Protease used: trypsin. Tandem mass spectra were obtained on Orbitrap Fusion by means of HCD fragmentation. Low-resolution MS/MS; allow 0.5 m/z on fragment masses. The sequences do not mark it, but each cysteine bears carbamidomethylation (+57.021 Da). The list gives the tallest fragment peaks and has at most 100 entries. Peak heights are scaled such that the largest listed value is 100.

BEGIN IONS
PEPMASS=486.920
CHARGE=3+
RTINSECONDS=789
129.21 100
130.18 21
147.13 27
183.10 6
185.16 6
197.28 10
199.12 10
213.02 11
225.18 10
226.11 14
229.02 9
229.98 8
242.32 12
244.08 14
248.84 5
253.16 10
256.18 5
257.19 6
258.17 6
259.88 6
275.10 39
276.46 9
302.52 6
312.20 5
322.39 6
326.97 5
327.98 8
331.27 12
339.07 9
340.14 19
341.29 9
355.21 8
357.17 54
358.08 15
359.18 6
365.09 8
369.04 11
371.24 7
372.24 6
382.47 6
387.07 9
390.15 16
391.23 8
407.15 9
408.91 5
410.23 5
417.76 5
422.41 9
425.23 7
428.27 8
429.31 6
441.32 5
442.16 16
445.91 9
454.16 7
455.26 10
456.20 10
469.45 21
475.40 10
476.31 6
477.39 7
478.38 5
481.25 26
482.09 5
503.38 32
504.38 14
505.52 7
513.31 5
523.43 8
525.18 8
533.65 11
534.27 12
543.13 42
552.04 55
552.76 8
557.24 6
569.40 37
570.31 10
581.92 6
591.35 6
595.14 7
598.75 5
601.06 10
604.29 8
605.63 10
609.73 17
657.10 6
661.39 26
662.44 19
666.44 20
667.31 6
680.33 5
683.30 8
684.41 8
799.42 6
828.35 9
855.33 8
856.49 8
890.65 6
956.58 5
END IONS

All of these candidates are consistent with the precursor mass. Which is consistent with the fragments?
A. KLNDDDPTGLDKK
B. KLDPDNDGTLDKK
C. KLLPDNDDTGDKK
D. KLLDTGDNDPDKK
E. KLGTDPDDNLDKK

KLDPDNDGTLDKK, choice B. In terms of matched b and y ions, the counts are 12 for A, 22 for B, 11 for C, 12 for D and 10 for E.

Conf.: 99%
Ion assignments: 129.21 (y1-H2O+), 147.13 (y1+), 225.18 (b2-NH3+), 242.32 (b2+), 257.19 (y2-H2O+), 275.10 (y2+), 331.27 (y6++), 340.14 (b3-NH3+), 357.17 (b3+), 358.08 (b3+ isotope), 390.15 (y3+), 428.27 (b8++), 445.91 (y8++), 454.16 (b4+), 481.25 (prec-H2O+++), 503.38 (y4+ or y9++), 552.04 (y10++), 569.40 (b5+), 570.31 (b5+ isotope), 604.29 (y5+), 609.73 (y11++), 661.39 (y6+), 683.30 (b6+), 855.33 (b8+), 956.58 (b9+)